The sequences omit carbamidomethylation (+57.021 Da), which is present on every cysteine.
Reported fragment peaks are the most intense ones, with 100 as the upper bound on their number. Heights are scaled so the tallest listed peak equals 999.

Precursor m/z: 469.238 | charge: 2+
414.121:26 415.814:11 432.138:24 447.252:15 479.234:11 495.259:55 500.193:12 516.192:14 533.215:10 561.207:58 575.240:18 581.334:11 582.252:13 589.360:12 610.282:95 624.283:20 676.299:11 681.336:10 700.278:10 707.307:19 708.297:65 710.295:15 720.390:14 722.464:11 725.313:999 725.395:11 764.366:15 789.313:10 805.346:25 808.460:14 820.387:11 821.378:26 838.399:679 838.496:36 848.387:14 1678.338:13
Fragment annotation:
495.259 → y4+
610.282 → y5+
725.313 → y6+
838.399 → y7+
707.307 → y6-H2O+
708.297 → y6-NH3+
820.387 → y7-H2O+
821.378 → y7-NH3+
432.138 → internal-N[+0.9840]DNS
Peptide: VLN[+0.9840]DNSFK - secure, 99%
Mods: deamidation on N3; Calculated monoisotopic mass: 936.4553 Da; Bond coverage: 4 of 7; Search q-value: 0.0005; From protein: 3-methyl-2-oxobutanoate hydroxymethyltransferase (AM587_10015201, W2HKY0); Observed mass: 936.461 Da; Residues the ladder does not order: N5-K8

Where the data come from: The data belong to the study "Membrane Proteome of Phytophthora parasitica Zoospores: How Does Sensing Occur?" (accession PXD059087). Derived from Phytophthora nicotianae. Experimental condition: material: zoospore flagella membrane fraction; time: zoospore stage; medium: V8 liquid medium, then 2% water agar for 7 days, zoospores released in water; extract: membrane-enriched (Mem-PER), SDS-PAGE gel band in-gel tryptic digest. Digestion: trypsin. Tandem mass spectra were obtained on timsTOF Pro.